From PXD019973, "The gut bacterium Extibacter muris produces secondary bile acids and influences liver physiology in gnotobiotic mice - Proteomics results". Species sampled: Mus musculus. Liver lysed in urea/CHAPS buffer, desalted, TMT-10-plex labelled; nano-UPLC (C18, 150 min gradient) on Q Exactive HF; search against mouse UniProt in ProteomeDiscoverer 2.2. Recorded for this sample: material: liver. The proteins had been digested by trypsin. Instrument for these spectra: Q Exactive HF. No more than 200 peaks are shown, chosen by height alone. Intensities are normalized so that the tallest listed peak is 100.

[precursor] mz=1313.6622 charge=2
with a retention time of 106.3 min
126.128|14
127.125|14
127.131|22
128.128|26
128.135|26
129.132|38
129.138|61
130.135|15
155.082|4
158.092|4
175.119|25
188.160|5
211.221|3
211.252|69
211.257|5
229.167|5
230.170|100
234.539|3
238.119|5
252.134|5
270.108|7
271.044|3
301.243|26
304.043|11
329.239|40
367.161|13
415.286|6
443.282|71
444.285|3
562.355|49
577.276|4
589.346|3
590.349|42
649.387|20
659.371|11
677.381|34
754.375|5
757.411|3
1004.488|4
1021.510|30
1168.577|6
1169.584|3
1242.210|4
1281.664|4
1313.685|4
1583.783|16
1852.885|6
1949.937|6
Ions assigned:
ion	m/z
y1	175.119
y8	1021.510
y9	1168.577
y10	1281.664
y13	1583.783
y16	1852.885
y17	1949.937
b1	329.239
b2	443.282
b3	590.349
b4	677.381
y1-NH3	158.092
y8-NH3	1004.488
b4-H2O	659.371
b5-NH3	757.411
a1	301.243
a2	415.286
a3	562.355
a4	649.387
int(PG)	155.082
int(PPG)	252.134
int(PGD)	270.108
int(PPGD)	367.161
whole tag	230.170
tag reporter	126.128
tag reporter	127.125
tag reporter	127.131
tag reporter	128.128
tag reporter	128.135
tag reporter	129.132
tag reporter	129.138
tag reporter	130.135
b2 M+1	444.285
y9 M+1	1169.584
Candidates, best first:
1. (+229.16)-VNFSPPGDTSNLFPGTWYLER - almost certain, 99%
Formula: C119[13C]4H177N28[15N]O35; Calculated mass: 2625.3066 Da; Cleavages seen: 10 of 20; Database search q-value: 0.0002